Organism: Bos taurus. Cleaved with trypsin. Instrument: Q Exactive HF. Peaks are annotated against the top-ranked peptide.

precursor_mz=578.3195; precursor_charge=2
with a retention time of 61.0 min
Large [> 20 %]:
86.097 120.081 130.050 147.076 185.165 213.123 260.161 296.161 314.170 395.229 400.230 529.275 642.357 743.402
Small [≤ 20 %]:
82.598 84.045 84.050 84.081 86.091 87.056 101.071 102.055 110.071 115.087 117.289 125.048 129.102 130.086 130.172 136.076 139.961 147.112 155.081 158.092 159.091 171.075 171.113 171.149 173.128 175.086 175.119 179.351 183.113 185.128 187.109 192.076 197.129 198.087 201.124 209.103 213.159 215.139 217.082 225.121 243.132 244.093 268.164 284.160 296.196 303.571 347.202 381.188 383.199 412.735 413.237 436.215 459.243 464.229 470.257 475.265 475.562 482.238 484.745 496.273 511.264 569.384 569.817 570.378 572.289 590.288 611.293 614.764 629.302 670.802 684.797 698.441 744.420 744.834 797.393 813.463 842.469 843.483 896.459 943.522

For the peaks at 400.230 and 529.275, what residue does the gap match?
Between the peaks lies a gap of 129.045, matching glutamate (E), for which the residue mass is 129.043.

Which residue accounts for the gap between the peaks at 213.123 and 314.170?
A residue mass of 101.048, that of threonine (T), matches the observed gap of 101.047.

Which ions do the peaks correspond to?
m/z 175.12: y1 +R
m/z 400.23: y4 +PAG
m/z 529.28: y5 +E
m/z 642.36: y6 +L
m/z 743.40: y7 +T
m/z 842.47: y8 +V
m/z 943.52: y9 +T
m/z 213.12: b2 +[+42.0106]-VA
m/z 314.17: b3 +T
m/z 413.24: b4 +V
m/z 158.09: y1-NH3
m/z 383.20: y4-NH3
m/z 511.26: y5-H2O
m/z 412.74: y8-H2O^2
m/z 296.16: b3-H2O
m/z 395.23: b4-H2O
m/z 496.27: b5-H2O
m/z 185.13: a2
m/z 569.82: parent-NH3^2
m/z 173.13: internal-TV-CO
m/z 183.11: internal-TV-H2O
m/z 197.13: internal-TL-H2O
m/z 201.12: internal-TV
m/z 215.14: internal-TL
m/z 225.12: internal-LE-H2O
m/z 243.13: internal-LE
m/z 84.05: imm(E-H2O)
m/z 86.10: imm(L/I)
m/z 102.06: imm(E)

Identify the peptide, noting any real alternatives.
[+42.0106]-VATVTLEPAGR - 99%

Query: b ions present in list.
b2, b3 and b4.

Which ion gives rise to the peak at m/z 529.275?
The peak at m/z 529.275 is y5: the last 5 residues (EPAGR), charge 1+.

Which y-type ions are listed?
y1, y4, y5, y6, y7, y8 and y9.